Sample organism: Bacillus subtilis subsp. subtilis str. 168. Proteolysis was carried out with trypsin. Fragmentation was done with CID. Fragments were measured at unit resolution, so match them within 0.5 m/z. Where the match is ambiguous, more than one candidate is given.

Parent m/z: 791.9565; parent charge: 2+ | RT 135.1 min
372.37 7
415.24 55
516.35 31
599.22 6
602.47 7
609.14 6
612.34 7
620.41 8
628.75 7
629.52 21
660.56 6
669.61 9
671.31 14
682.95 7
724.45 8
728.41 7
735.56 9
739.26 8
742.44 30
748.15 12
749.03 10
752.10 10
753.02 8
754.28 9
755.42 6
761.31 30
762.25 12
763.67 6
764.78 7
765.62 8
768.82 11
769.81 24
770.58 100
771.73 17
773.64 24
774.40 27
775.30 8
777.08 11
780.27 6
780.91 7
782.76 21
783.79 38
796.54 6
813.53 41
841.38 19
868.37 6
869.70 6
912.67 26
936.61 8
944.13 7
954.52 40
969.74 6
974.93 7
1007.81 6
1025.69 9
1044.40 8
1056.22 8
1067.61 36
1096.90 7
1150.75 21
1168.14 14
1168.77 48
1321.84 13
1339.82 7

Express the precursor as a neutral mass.
Applying (m/z − 1.00728) × 2 yields 1581.898 Da.

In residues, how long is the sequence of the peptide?
It contains 14 residues.

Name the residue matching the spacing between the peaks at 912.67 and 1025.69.
The spacing of 113.02 matches leucine or isoleucine (L/I), whose residue mass is 113.08.

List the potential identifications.
LDEEALVAILTK(+43.01)PK (high, 90%)

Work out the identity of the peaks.
415.24  y3
516.35  y4
612.34  y5-17
629.52  y5
671.31  b6
724.45  y6-18
735.56  y13(2+)
742.44  y6
770.58  b7
771.73  b7+i
783.79  precursor-17(2+)
796.54  y7-17
813.53  y7
841.38  b8
912.67  y8
936.61  b9-18
954.52  b9
1007.81  y9-18
1025.69  y9
1067.61  b10
1168.77  b11
1321.84  b12-18
1339.82  b12